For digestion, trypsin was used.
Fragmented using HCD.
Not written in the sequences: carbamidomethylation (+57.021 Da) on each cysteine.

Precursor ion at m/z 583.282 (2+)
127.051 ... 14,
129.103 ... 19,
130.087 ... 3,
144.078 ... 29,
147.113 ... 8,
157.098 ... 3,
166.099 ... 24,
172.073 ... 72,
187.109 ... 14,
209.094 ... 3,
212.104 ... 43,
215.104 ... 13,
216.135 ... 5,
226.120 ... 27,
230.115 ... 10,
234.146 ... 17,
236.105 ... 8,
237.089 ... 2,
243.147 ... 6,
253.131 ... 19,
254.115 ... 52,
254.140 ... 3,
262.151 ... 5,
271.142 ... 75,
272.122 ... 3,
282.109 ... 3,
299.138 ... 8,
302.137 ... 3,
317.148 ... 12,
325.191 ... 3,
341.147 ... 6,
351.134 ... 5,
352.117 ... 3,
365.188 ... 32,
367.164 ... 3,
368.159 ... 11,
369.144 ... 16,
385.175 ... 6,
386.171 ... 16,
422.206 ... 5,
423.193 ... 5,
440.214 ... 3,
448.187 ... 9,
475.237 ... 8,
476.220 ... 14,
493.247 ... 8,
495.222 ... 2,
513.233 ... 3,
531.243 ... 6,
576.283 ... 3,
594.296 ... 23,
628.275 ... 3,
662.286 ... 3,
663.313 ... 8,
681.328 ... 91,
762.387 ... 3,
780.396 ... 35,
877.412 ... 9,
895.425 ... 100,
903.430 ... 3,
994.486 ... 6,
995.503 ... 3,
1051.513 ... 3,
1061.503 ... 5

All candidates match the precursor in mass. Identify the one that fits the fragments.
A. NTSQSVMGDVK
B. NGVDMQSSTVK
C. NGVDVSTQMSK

C, namely NGVDVSTQMSK. Per candidate, the matched b and y ions number 2 for A, 8 for B and 13 for C.

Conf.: firm
Ions assigned: {"y1": 147.113, "y2": 234.146, "y3": 365.188, "y4": 493.247, "y5": 594.296, "y6": 681.328, "y7": 780.396, "y8": 895.425, "y9": 994.486, "y10": 1051.513, "b2": 172.073, "b3": 271.142, "b4": 386.171, "y1-H2O": 129.103, "y1-NH3": 130.087, "y2-H2O": 216.135, "y4-H2O": 475.237, "y4-NH3": 476.220, "y5-H2O": 576.283, "y6-H2O": 663.313, "y7-H2O": 762.387, "y8-H2O": 877.412, "b3-H2O": 253.131, "b3-NH3": 254.115, "b4-H2O": 368.159, "b4-NH3": 369.144, "a2": 144.078, "a3": 243.147, "int(GV)": 157.098, "int(VS)": 187.109, "int(TQ-H2O)": 212.104, "int(VD)": 215.104, "int(TQ)": 230.115, "int(STQ-H2O)": 299.138, "int(DVS)": 302.137, "int(STQ)": 317.148, "int(STQM)": 448.187}